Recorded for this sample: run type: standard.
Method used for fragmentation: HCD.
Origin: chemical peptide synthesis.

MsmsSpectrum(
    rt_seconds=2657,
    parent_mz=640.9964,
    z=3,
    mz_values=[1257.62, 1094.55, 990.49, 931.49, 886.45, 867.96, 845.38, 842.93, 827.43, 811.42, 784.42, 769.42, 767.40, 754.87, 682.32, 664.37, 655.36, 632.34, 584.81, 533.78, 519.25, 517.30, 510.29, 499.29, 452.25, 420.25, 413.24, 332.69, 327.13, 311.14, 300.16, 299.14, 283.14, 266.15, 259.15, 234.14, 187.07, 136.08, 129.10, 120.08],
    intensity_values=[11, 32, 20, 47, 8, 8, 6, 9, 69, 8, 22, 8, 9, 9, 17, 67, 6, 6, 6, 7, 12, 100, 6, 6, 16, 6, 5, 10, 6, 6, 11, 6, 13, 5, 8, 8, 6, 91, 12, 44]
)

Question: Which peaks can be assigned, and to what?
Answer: {"y(2) +SK": 234.14, "y(4) +SV": 420.25, "y(5) +P": 517.30, "y(5)^2+": 259.15, "y(6) +F": 664.37, "y(6)^2+": 332.69, "y(7) +Y": 827.43, "y(8) +Y": 990.49, "y(12)^2+": 754.87, "y(13)^2+ +I": 811.42, "y(14)^2+ +L": 867.96, "b(2) +AD": 187.07, "b(3) +L": 300.16, "b(4) +I": 413.24, "b(7) +KQD": 784.42, "b(8) +F": 931.49, "b(9) +Y": 1094.55, "b(10) +Y": 1257.62, "y(1)-18": 129.10, "y(5)-18": 499.29, "y(11)-17^2+": 682.32, "int(FY-28)": 283.14, "int(YY-28)": 299.14, "int(FY)": 311.14, "int(YY)": 327.13, "int(KQDF)": 519.25, "Imm-F": 120.08, "Imm-Y": 136.08}

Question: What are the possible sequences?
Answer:
1. ADLIKQDFYYFPSVSK: 0.99